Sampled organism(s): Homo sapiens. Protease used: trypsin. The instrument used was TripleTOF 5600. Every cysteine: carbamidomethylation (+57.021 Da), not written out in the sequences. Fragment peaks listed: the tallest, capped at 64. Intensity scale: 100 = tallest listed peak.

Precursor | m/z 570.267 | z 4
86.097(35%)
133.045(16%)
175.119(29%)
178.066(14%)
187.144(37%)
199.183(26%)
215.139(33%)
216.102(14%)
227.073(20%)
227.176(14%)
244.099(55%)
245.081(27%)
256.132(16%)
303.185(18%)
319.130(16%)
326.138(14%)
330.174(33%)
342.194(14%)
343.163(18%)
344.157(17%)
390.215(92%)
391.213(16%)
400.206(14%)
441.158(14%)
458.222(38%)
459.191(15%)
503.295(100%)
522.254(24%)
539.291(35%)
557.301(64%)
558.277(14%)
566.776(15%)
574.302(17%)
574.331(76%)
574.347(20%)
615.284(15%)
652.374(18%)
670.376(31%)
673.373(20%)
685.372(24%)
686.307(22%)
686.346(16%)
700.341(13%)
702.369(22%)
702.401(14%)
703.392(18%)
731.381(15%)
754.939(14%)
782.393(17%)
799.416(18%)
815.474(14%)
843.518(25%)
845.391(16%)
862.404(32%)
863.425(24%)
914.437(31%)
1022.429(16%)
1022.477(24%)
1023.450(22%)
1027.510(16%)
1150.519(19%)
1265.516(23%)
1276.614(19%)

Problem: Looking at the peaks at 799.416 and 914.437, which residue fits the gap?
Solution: Subtraction gives 115.021, which matches the residue mass of aspartate (D) (115.027).

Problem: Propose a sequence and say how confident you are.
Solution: {"TLDQVLEDVDQCCQALSQR": "99%"}

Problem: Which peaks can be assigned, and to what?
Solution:
86.097 → immonium L/I
175.119 → y1
187.144 → a2
215.139 → b2
343.163 → internal DQV
390.215 → y3
458.222 → b4
503.295 → y4
539.291 → b5-H2O
557.301 → b5
574.331 → y5
652.374 → b6-H2O
670.376 → b6
685.372 → y6-NH3
702.401 → y6
782.393 → b7-NH3
799.416 → b7
845.391 → y7-NH3
862.404 → y7
914.437 → b8
1023.450 → y17-H2O++
1150.519 → y9
1265.516 → y10

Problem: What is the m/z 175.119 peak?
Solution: Ion y1 is the peak at m/z 175.119: the last residue (R), charge 1+.

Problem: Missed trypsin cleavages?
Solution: No missed cleavages.

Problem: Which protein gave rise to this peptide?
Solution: Metaxin-2 (MTX2, O75431), residues 178 to 196.